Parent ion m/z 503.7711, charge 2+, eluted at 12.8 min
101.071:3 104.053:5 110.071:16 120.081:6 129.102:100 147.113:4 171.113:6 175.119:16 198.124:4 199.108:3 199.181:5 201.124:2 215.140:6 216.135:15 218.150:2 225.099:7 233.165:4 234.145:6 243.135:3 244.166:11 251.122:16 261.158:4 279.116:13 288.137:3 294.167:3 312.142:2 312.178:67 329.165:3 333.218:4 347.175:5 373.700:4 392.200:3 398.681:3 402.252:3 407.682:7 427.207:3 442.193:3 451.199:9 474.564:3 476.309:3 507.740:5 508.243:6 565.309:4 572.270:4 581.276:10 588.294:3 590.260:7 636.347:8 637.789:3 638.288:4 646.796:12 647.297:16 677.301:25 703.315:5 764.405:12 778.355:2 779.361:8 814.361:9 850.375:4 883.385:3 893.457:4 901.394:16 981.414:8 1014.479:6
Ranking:
1) LEQAYVQR [0.90]
PTMs: none
Precursor mass error: +3.3 ppm
Bond coverage: 5 of 7
From protein: Glutamate dehydrogenase (Celly_1161, F0RFP1)
Species: Cellulophaga lytica
Order not shown by the fragments: Y5-Q7
Labelled peaks: 101.071 immonium Q, 175.119 y1, 215.140 a2, 243.135 b2, 565.309 y4, 636.347 y5, 764.405 y6, 893.457 y7
Another precursor seems to contribute: SKMFLSHSYDHR [z=3] - 216.135 b2, 312.178 y2, 347.175 b3, 427.207 y3, 677.301 y5, 814.361 y6, 901.394 y7, 1014.479 y8

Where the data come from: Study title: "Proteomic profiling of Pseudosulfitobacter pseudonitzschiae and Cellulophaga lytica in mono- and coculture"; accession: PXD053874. The study's record names Cellulophaga lytica and Pseudosulfitobacter pseudonitzschiae. The sample: material: cells from agar colonies; medium: RMAR agar (1.2% agar). The enzyme used for digestion was trypsin. Spectra were recorded on Orbitrap Exploris 480 using HCD fragmentation.